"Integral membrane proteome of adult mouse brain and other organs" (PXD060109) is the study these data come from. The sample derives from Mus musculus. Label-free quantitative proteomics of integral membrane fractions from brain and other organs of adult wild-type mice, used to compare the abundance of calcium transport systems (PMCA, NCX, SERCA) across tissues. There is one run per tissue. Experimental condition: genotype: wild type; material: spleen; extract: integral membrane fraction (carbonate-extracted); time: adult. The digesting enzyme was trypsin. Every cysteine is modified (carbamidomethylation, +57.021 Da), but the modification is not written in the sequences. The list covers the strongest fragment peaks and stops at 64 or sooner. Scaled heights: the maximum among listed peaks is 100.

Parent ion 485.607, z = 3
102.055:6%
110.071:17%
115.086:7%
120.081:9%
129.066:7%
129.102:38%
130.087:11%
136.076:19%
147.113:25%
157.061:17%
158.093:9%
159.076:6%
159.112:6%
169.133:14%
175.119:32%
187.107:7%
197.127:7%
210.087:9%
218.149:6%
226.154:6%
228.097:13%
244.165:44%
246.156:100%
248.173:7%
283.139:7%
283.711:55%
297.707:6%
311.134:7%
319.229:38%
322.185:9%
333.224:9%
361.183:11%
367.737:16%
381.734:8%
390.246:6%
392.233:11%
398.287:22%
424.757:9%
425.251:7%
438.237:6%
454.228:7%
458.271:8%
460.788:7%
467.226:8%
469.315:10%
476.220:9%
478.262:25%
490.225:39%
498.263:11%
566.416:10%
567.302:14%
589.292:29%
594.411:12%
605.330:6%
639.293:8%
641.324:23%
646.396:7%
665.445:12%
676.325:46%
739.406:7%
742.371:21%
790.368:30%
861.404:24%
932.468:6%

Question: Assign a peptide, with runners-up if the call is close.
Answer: RLKPVANSVEDAR
How sure: secure

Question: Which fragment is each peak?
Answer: y(1) = 175.119 | y(2) = 246.156 | y(3) = 361.183 | y(4) = 490.225 | y(5) = 589.292 | y(6) = 676.325 | y(7) = 790.368 | y(8) = 861.404 | b(3) = 398.287 | b(4)^2+ = 248.173 | b(5) = 594.411 | b(5)^2+ = 297.707 | b(6) = 665.445 | b(6)^2+ = 333.224 | b(7)^2+ = 390.246 | b(11)^2+ = 605.330 | y(1)-NH3 = 158.093 | b(7)-NH3^2+ = 381.734 | b(8)-H2O^2+ = 424.757 | b(8)-NH3^2+ = 425.251 | a(5) = 566.416 | int SV-CO = 159.112 | int PV-CO = 169.133 | int SV = 187.107 | int PV = 197.127 | int KP = 226.154 | Imm-E = 102.055

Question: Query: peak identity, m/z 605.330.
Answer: m/z 605.330 = b(11)^2+; the first 11 residues (RLKPVANSVED), charge 2+.

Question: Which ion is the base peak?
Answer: Assignment for m/z 246.156: y(2), i.e. the last 2 residues (AR), charge 1+.

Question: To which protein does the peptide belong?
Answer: Raftlin (Rftn1, Q6A0D4), residues 176 to 188.

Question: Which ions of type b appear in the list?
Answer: b3, b4, b5, b6, b7 and b11.